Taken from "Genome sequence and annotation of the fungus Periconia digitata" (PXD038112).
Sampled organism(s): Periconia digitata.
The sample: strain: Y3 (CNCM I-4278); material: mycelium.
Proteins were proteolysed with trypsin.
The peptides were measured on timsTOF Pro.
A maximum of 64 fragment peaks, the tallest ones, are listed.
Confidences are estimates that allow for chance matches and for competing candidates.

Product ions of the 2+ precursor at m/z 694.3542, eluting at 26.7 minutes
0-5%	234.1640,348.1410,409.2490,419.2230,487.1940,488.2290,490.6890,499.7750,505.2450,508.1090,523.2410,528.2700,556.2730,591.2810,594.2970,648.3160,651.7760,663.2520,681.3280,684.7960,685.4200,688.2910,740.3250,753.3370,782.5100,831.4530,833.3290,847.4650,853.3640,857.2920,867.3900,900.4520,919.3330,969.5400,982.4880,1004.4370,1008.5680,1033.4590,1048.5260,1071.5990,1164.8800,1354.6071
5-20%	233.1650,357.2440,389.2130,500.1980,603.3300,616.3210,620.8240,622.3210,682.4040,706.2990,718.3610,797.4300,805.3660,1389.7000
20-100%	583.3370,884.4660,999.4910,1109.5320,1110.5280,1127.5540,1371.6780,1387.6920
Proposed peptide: FIQDSDVPEPIK
Assignment confidence: 99%
Modified residues: none
Chemical formula: C63H98N14O21
Monoisotopic mass: 1386.7031 Da
Mass error: -6.7 ppm
Source protein: Na+/H+ antiporter (PDIGIT_LOCUS14453, A0A9W4USY8)
Location: 832-843
Taxon: Periconia digitata
Measured neutral mass: 1386.694 Da
Residues whose order the peaks leave open: P8-E9, P10-K12
Peak annotations: a2 233.1650, y3 357.2440, b3 389.2130, y5 583.3370, b5 591.2810, y11++ 620.8240, y6 682.4040, b6-H2O 688.2910, b6 706.2990, y7 797.4300, b7 805.3660, y8 884.4660, y9-NH3 982.4880, y9 999.4910, y10-H2O 1109.5320, b10-H2O 1110.5280, y10 1127.5540, prec 1387.6920